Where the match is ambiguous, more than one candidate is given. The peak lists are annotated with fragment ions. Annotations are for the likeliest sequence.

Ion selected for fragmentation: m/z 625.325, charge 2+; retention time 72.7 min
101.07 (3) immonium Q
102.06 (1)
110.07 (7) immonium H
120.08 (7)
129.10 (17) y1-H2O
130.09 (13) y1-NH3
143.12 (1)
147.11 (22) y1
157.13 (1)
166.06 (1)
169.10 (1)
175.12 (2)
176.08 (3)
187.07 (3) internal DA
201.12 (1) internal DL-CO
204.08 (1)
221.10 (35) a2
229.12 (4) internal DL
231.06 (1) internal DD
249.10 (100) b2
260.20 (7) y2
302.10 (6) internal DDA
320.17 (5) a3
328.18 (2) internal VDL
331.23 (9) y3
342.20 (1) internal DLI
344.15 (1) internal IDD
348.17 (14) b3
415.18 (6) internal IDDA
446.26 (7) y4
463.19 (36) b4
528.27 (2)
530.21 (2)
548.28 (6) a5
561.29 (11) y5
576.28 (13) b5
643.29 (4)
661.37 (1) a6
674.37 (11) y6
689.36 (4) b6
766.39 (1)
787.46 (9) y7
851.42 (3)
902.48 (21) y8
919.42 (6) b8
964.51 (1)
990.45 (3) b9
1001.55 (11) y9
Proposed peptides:
1. (-17.03)-QHVDLIDDALK | 99%
Molecular formula: C55H88N14O19
Monoisotopic mass: 1248.6350 Da
Bonds covered: 9 of 10
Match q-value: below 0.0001
Source protein: Ribosome recycling factor (frr, A0ACD4B1T8)

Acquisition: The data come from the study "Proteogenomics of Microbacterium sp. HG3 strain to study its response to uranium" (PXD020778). The sample derives from Microbacterium sp. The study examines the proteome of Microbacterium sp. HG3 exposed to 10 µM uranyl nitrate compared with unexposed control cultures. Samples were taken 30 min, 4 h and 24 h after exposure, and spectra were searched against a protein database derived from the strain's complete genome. Conditions of this sample: strain: HG3. The protease here was trypsin. Instrument: Q Exactive HF.